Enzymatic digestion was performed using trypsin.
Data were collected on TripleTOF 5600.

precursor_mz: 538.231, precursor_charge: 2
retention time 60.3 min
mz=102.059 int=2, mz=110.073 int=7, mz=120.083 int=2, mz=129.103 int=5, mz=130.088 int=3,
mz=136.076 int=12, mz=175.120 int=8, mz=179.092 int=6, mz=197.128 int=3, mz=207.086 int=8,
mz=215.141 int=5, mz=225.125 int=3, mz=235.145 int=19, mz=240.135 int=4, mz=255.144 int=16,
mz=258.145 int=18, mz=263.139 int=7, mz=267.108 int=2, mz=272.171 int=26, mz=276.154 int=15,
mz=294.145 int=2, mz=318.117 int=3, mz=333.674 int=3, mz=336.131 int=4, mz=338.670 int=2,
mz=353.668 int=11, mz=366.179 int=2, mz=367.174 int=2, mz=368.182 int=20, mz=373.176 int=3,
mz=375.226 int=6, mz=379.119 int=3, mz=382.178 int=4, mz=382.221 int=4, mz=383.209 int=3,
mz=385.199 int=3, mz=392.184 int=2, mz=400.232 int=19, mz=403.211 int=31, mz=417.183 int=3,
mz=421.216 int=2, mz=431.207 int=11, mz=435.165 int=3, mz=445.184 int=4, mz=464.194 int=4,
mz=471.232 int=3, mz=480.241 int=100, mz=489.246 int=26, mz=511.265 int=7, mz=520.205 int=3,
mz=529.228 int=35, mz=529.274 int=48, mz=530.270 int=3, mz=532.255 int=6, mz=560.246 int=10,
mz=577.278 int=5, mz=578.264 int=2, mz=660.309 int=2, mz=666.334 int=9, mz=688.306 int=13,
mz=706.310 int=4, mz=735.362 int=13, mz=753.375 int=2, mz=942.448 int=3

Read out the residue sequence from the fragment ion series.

The neutral mass calculated from the precursor m/z 538.231 and charge 2+ is 1074.447 Da.

In the y series, reading runs from the C-terminus and begins at water plus a proton (19.018):
y1 175.120: +156.102 = R
y2 272.171: +97.051 = P
y3 400.232: +128.061 = Q
y4 529.274: +129.042 = E
y5 666.334: +137.060 = H
Gap between the last y ion and the whole peptide (MH+): 409.12 = an unassigned stretch

So far the sequence reads (409.12 Da)HEQPR, with masses in place of the unread parts.

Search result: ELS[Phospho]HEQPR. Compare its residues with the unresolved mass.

The gap of 409.12 is ELS[Phospho], calculated 409.125.
Its calculated mass is 1074.450 Da, and the precursor gives 1074.447.

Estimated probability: 0.99
Fragment assignments: y4 529.274 | p-H2O++ 529.228 | p-H3PO4++ 489.246 | y2 272.171 | y6-H3PO4++ 368.182 | y3 400.232 | y2-NH3 255.144 | y6-H3PO4 735.362 | y5 666.334 | y1 175.120 | y4-H2O 511.265 | imm H 110.073 | a2 215.141 | y3-H2O 382.221 | y3-NH3 383.209 | y5++ 333.674 | b2-H2O 225.125 | b5-H3PO4 578.264 | int HE 267.108